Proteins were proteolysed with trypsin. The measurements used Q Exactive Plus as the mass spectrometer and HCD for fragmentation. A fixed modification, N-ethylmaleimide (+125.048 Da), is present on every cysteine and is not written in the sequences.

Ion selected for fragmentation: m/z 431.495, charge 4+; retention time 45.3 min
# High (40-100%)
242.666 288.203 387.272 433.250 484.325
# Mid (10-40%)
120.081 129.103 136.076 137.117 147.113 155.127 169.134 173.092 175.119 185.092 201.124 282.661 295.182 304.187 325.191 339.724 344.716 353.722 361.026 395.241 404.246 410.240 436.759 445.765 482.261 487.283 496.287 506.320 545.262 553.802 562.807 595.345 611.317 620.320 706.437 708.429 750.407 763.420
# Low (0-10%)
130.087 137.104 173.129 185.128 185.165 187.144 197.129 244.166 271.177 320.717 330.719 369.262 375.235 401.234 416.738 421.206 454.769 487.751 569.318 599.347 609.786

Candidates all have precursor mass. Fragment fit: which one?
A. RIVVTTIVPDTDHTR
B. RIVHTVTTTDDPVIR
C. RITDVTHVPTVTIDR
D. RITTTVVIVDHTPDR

B, i.e. RIVHTVTTTDDPVIR. Matched ions (b and y): 2 for A, 15 for B, 2 for C and 1 for D.

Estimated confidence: 99%
Peak identities: y4 at 484.325 | y4++ at 242.666 | y3 at 387.272 | y2 at 288.203 | y1 at 175.119 | b7-H2O++ at 395.241 | b10++ at 562.807 | b11++ at 620.320 | b5++ at 304.187 | b6 at 706.437 | b8-H2O++ at 445.765 | b7++ at 404.246 | b6++ at 353.722 | b9-H2O++ at 496.287 | b5-H2O++ at 295.182 | int. PV-CO at 169.134 | b6-H2O++ at 344.716 | b4 at 506.320 | b10-H2O++ at 553.802 | int. TV at 201.124 | b11-H2O++ at 611.317 | b3 at 369.262 | int. TV-CO at 173.129 | int. PV at 197.129 | y5 at 599.347 | y2-NH3 at 271.177 | b8++ at 454.769